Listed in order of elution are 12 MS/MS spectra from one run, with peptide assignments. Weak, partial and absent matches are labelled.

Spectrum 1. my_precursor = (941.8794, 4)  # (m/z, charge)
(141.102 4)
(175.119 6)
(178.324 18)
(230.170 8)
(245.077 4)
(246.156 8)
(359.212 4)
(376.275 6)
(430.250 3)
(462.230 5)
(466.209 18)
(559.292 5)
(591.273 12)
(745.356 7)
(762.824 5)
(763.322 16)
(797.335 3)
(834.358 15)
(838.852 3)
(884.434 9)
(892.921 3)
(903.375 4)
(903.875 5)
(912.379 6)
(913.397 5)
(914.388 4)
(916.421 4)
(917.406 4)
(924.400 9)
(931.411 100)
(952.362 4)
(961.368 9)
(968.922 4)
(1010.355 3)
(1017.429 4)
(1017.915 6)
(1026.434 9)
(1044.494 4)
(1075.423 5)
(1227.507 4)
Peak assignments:
y1 +R: 175.12
y2 +A: 246.16
y4 +SE: 462.23
y5 +E: 591.27
y7 +GD: 763.32
y8 +A: 834.36
y9 +P: 931.41
y9 2+: 466.21
y10 +I: 1044.49
b1 +(tmt)-E: 359.21
b2 +A: 430.25
b3 +E: 559.29
b5 +GE: 745.36
b7 +GN(deam): 917.41
y9-H2O: 913.40
y9-NH3: 914.39
y17-H2O 2+: 903.88
b13-H3PO4 2+: 762.82
b16-H2O 2+: 961.37
b17-H2O 2+: 1017.92
b18-H2O 2+: 1075.42
int DE: 245.08
cleaved tag: 230.17
Putative peptide: (tmt)-EAEGEGN(deam)TGS(ph)DHQSTELDGT(ph)QDAIPAGDESEAR picked at isotope +1 [0.30]; else (tmt)-EAEGEGNTGS(ph)DHQS(ph)TELDGTQDAIPAGDESEAR picked at isotope +2 [0.10]; else (tmt)-EAEGEGNTGS(ph)DHQ(deam)STELDGT(ph)QDAIPAGDESEAR picked at isotope +1 [0.05]; else (tmt)-EAEGEGNT(ph)GSDHQS(ph)TELDGTQDAIPAGDESEAR picked at isotope +2 [0.05]

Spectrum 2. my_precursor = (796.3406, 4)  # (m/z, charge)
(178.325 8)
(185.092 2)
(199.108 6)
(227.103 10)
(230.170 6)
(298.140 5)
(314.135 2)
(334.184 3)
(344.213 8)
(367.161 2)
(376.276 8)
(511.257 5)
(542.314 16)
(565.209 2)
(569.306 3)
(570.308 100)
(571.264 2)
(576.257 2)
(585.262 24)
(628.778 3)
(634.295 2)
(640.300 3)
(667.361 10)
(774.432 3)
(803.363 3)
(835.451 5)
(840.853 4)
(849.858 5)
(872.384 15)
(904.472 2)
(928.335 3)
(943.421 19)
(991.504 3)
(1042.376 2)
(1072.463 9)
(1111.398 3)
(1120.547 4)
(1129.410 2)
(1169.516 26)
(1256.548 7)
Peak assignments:
y1 +K(tmt): 376.28
b2 +(tmt)-GG: 344.21
b4 +PE: 570.31
b5 +P: 667.36
b7 +PA: 835.45
b8-H2O: 904.47
b9-H2O: 991.50
b10-H2O: 1120.55
a4: 542.31
int SP: 185.09
int PE-CO: 199.11
int PE: 227.10
int PEA: 298.14
int SPE: 314.14
cleaved tag: 230.17
Putative peptide: (tmt)-GGPEPPASSEM(ox)DDNSLSPEAC(mmts)YEC(mmts)K(tmt) picked at isotope +3 [0.30]; else (tmt)-GGPEPPASSEM(ox)DDN(deam)SLSPEAC(mmts)YEC(mmts)K(tmt) picked at isotope +2 [0.30]

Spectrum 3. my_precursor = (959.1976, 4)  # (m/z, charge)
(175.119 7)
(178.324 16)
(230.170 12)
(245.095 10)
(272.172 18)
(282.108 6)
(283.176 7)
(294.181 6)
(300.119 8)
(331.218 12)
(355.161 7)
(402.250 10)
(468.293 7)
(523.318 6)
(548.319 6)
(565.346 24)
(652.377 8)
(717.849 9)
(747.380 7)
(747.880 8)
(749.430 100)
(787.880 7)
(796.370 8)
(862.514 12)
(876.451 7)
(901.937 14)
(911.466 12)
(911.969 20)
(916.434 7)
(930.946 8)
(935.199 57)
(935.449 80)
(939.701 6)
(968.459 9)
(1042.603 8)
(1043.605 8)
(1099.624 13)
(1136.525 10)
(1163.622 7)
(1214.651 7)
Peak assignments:
y1 +R: 175.12
y2 +P: 272.17
y4 +PV: 468.29
y5 +P: 565.35
y5 2+: 283.18
y6 +S: 652.38
y7 +P: 749.43
y8 +L: 862.51
y11 +GPM(ox): 1163.62
b1 +(tmt)-T: 331.22
y5-NH3: 548.32
y10-CH4SO: 1042.60
y11-CH4SO: 1099.62
y12-CH4SO: 1214.65
b8-H3PO4: 1043.61
b12-NH3 2+: 796.37
int PM(ox): 245.10
int PPV: 294.18
int PAAD: 355.16
cleaved tag: 230.17
Putative peptide: (tmt)-TS(ph)LSSLRSEHSNGTVAPDS(ph)PAADGPM(ox)LPSPPVPR picked at isotope +1 [0.20]; else (tmt)-TSLSSLRS(ph)EHSN(deam)GTVAPDS(ph)PAADGPM(ox)LPSPPVPR [0.20]; else (tmt)-TS(ph)LSSLRSEHS(ph)NGTVAPDSPAADGPM(ox)LPSPPVPR picked at isotope +1 [0.05]; else (tmt)-TSLS(ph)SLRSEHSNGTVAPDS(ph)PAADGPM(ox)LPSPPVPR picked at isotope +1 [0.05]

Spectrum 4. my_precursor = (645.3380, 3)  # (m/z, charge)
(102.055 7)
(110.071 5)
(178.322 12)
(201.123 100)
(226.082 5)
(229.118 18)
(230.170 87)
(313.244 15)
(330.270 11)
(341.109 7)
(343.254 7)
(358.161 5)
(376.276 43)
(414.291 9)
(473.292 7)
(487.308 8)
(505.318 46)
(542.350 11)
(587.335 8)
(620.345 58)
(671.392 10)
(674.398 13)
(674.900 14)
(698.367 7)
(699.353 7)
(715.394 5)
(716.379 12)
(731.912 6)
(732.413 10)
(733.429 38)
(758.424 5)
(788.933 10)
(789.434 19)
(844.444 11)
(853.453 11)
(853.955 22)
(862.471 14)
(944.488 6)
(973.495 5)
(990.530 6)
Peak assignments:
y1 +K(tmt): 376.28
y2 +D(-h2o): 473.29
y3 +N: 587.34
y4 +E: 716.38
y6 +DI: 944.49
b1 +(tmt)-L: 343.25
b2 +A: 414.29
b3 +Q: 542.35
b4 +E: 671.39
b5 +S: 758.42
y4-H2O: 698.37
y4-NH3: 699.35
b7-NH3: 973.50
int END(-h2o): 341.11
int DIE: 358.16
imm. E: 102.06
cleaved tag: 230.17
Putative peptide: (tmt)-LAQESTMDIEND(-h2o)K(tmt) [0.90]
Monoisotopic mass: 1932.9868 Da
Precursor error: +2.8 ppm
Bond coverage: 10 of 12
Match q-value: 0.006

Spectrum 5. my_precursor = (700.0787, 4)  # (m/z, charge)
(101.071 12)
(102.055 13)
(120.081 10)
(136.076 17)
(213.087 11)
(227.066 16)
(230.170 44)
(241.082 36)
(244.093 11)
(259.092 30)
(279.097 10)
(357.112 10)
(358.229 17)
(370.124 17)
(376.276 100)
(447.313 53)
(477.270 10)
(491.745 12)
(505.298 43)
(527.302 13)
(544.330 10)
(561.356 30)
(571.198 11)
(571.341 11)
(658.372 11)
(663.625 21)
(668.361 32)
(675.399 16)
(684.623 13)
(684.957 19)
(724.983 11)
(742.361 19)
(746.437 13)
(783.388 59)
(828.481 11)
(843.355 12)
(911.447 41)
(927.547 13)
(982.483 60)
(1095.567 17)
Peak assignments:
y1 +K(tmt): 376.28
y2 +A: 447.31
y3 +N: 561.36
y4 +N: 675.40
y5 +A: 746.44
b1 +(tmt)-Q: 358.23
b2 +F: 505.30
b3 +Y: 668.36
b4 +D: 783.39
b5 +Q: 911.45
b6 +A: 982.48
b7 +L: 1095.57
y3-NH3: 544.33
y4-NH3: 658.37
y13-NH3 2+: 843.36
int DQ: 244.09
int YD: 279.10
imm. Q: 101.07
imm. F: 120.08
imm. Y: 136.08
cleaved tag: 230.17
Putative peptide: (tmt)-QFYDQALQQAVM(ox)DDDANNAK(tmt) plus a potassium ion in place of a proton (+37.956 Da), site not determined [0.90]
Source protein: CD81 antigen (Cd81, P35762)
Residues: 125-144
Species: Mus musculus

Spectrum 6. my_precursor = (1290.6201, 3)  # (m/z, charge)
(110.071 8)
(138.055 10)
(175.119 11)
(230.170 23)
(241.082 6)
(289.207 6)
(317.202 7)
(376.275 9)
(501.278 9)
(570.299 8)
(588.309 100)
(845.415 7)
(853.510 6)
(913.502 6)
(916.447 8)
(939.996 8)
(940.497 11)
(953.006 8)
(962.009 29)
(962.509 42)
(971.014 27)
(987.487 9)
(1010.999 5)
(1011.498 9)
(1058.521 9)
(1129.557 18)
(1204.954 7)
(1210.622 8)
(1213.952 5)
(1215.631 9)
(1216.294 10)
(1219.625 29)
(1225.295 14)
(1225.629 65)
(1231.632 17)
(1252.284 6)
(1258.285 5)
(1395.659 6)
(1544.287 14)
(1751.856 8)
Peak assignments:
y1 +R: 175.12
y5: 501.28
y6 +S: 588.31
y9 +AAD: 845.42
y10 +A: 916.45
y11 +A: 987.49
y12 +A: 1058.52
y13 +A: 1129.56
y15 +HE: 1395.66
y19: 1751.86
b1 +(tmt)-S: 317.20
y6-H2O: 570.30
b6-H3PO4: 853.51
a1: 289.21
imm. H: 110.07
cleaved tag: 230.17
Putative peptide: (tmt)-SPLRT(ph)SLAS(ph)LRSEQSN(deam)GSVLHEAAAAAADSPAGTR picked at isotope +1 [0.20]; else (tmt)-SPLRTS(ph)LASLRS(ph)EQSNGSVLHEAAAAAADSPAGTR picked at isotope +2 [0.05]; else (tmt)-SPLRTS(ph)LASLRSEQS(ph)NGSVLHEAAAAAADSPAGTR picked at isotope +2 [0.05]; else (tmt)-SPLRTS(ph)LAS(ph)LRSEQSNGSVLHEAAAAAADSPAGTR picked at isotope +2 [0.05]

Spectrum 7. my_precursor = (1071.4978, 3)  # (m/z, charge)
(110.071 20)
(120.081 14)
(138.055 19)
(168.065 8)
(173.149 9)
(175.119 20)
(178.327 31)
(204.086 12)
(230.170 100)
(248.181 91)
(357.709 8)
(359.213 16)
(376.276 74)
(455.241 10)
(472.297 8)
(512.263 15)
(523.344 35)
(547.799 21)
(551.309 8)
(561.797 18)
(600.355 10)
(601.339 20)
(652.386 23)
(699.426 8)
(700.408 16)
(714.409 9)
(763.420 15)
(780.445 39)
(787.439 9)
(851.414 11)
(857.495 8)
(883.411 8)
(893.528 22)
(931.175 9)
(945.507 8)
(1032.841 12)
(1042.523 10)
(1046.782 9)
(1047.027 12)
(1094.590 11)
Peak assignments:
y1 +K(tmt): 376.28
y2 +F: 523.34
y3 +E: 652.39
y4 +Q: 780.45
y5 +I: 893.53
b5: 714.41
b5 2+: 357.71
y4-NH3: 763.42
imm. F: 120.08
cleaved tag: 230.17
Putative peptide: (tmt)-RAGAEGSSNVFS(ph)M(ox)FDQT(ph)QIQEFK(tmt) picked at isotope +1 [0.50]; else (tmt)-RAGAEGS(ph)SNVFSM(ox)FDQT(ph)QIQEFK(tmt) picked at isotope +1 [0.10]; else (tmt)-RAGAEGSS(ph)NVFSM(ox)FDQT(ph)QIQEFK(tmt) picked at isotope +1 [0.05]; else (tmt)-RAGAEGS(ph)SNVFS(ph)M(ox)FDQTQIQEFK(tmt) picked at isotope +1 [0.05]

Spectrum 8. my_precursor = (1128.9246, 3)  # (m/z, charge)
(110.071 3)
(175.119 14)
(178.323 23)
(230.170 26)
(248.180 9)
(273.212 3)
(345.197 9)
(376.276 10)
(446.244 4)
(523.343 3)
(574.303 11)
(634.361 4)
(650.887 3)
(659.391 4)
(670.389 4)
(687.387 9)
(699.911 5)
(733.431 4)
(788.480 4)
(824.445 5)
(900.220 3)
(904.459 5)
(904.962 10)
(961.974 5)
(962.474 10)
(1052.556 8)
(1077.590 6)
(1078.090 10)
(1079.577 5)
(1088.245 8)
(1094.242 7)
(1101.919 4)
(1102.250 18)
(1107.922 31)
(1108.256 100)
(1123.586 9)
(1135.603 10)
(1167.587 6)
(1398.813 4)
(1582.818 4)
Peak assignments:
y1 +R: 175.12
b1 +(tmt)-D: 345.20
b2 +T: 446.24
b3 +Q: 574.30
b4 +L: 687.39
b5 +H: 824.45
b7 +LD: 1052.56
b8 +D: 1167.59
b14 2+: 904.46
b15 2+ +D: 961.97
y6-CH4SO: 670.39
a4: 659.39
imm. H: 110.07
cleaved tag: 230.17
b14 2+ isotope: 904.96
b15 2+ isotope: 962.47
Putative peptide: (tmt)-DTQLHLDDALRGQDDLK(tmt)EQLAM(ox)VER picked at isotope +1 [0.25]; else (tmt)-DTQLHLDDALRGQDDLK(tmt)EQ(deam)LAM(ox)VER [0.15]

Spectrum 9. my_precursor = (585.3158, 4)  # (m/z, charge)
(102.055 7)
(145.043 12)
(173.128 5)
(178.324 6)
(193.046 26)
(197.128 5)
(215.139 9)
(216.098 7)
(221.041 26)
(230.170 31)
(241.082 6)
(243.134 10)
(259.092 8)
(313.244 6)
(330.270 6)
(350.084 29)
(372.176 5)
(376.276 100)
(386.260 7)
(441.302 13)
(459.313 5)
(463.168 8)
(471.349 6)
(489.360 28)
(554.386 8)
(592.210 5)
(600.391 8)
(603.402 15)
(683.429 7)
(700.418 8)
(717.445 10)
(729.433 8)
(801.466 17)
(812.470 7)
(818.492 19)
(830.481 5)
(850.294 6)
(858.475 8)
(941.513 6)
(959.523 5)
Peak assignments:
y1 +K(tmt): 376.28
y2 +L: 489.36
y3 +N: 603.40
y4 +N: 717.45
y5 +T: 818.49
b2 +C(mmts)A: 221.04
b3 +E: 350.08
b4 +L: 463.17
b5 +E: 592.21
b7 +EE: 850.29
y2-H2O: 471.35
y4-NH3: 700.42
y5-NH3: 801.47
a2: 193.05
int EL-CO: 215.14
int TN: 216.10
int EE-H2O: 241.08
int EL: 243.13
int EE: 259.09
int ELE: 372.18
int K(tmt)T-H2O: 441.30
int K(tmt)T: 459.31
int ELK(tmt): 600.39
int EELK(tmt): 729.43
imm. E: 102.06
cleaved tag: 230.17
Putative peptide: C(mmts)AELEEELK(tmt)TVTNNLK(tmt) [0.99]
Monoisotopic mass: 2337.2326 Da
Precursor error: +0.7 ppm
Bond coverage: 10 of 15
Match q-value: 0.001
Source protein: Tropomyosin alpha-1 chain (Tpm1, P58771)
Residues: 190-205
Species: Mus musculus

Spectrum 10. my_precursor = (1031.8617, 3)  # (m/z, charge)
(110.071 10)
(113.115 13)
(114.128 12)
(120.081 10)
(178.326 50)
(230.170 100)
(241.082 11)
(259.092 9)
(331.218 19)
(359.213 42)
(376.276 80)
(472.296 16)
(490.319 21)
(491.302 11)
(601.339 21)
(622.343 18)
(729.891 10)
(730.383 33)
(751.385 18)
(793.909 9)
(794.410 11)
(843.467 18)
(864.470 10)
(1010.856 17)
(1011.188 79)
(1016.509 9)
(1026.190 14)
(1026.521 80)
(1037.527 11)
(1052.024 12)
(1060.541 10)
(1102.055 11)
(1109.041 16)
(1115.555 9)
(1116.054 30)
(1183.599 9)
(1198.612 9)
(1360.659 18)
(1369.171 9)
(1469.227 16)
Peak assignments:
y1 +K(tmt): 376.28
y2 +N(deam): 491.30
y3 +M: 622.34
y4 +E: 751.39
y5 +I: 864.47
b1 +(tmt)-E: 359.21
b2 +L: 472.30
b3 +E: 601.34
b4 +E: 730.38
b5 +I: 843.47
b11 2+: 793.91
b19 2+: 1115.56
b8-NH3: 1198.61
a1: 331.22
parent-NH3 3+: 1026.19
cleaved tag: 230.17
b11 2+ isotope: 794.41
Putative peptide: (tmt)-ELEEISERLEEAGGATSAQIEMN(deam)K(tmt) [0.90]
Monoisotopic mass: 3092.5589 Da
Precursor error: +1.4 ppm
Bond coverage: 11 of 23
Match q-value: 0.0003

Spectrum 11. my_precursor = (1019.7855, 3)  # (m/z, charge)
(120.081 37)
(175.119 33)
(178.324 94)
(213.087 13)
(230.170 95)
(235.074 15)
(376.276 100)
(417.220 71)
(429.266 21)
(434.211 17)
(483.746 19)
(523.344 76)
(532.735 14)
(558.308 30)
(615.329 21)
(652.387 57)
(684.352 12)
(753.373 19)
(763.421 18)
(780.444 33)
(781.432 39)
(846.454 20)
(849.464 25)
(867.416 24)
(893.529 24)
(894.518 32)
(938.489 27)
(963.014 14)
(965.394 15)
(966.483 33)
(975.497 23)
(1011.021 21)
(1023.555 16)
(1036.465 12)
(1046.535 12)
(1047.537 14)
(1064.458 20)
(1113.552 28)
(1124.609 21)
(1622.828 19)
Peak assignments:
y1 +K(tmt): 376.28
y2 +F: 523.34
y3 +E: 652.39
y4 +Q: 780.44
y5 +I: 893.53
b3 +(tmt)-AGA: 429.27
b4 +E: 558.31
b5 +G: 615.33
y4-NH3: 763.42
b6-H3PO4: 684.35
b8-H3PO4: 965.39
b9-H3PO4: 1064.46
imm. F: 120.08
cleaved tag: 230.17
Putative peptide: (tmt)-AGAEGS(ph)S(ph)NVFSM(ox)FDQTQIQEFK(tmt) picked at isotope +2 [0.98]
Monoisotopic mass: 3054.3489 Da
Bond coverage: 8 of 21
Source protein: Myosin regulatory light chain 11 (Myl11, P97457)
Residues: 10-31
Species: Mus musculus

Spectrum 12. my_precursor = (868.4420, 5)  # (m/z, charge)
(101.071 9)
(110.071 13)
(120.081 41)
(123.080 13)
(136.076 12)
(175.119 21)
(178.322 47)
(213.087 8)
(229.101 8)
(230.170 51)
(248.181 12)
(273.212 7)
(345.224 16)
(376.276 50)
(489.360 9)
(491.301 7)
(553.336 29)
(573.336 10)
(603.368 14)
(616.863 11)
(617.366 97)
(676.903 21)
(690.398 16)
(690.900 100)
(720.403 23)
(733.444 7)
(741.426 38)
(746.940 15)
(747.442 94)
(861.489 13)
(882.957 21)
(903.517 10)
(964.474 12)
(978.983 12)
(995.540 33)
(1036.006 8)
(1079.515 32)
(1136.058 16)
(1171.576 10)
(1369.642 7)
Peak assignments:
y1 +R: 175.12
y3 +GL: 345.22
y5 +VE: 573.34
y6 +F: 720.40
y8 +ED: 964.47
y12: 1369.64
y15 2+ +N(deam)K(tmt)D: 978.98
y16 2+ +N: 1036.01
y17 2+ +S: 1079.52
y18 2+ +I: 1136.06
y19 2+ +A: 1171.58
b5 2+: 553.34
b6 2+ +Q: 617.37
b7 2+ +F: 690.90
b8 2+ +L: 747.44
b10 2+ +PM: 861.49
int PM: 229.10
imm. Q: 101.07
imm. F: 120.08
imm. Y: 136.08
cleaved tag: 230.17
Putative peptide: (tmt)-K(tmt)IEFEQFLPMM(ox)QAISNN(deam)K(tmt)DQGGYEDFVEGLR [0.65]; else (tmt)-K(tmt)IEFEQFLPMM(ox)QAISN(deam)NK(tmt)DQGGYEDFVEGLR [0.20]; else (tmt)-K(tmt)IEFEQFLPM(ox)MQAISNN(deam)K(tmt)DQGGYEDFVEGLR [0.10]
Source protein: Myosin light chain 1/3, skeletal muscle isoform (Myl1, P05977)
Residues: 101-131
Species: Mus musculus

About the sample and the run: The sample analysed here came from Mus musculus. Sample details: strain: C57BL/6J; material: quadriceps muscle; extract: TiO2 phosphopeptide enrichment (acetyl-lysine flow-through); sex: male; mixed groups: young, aged, aged + Corylin, pooled reference. Protein digestion was performed with trypsin. Which instrument? Orbitrap Fusion Lumos.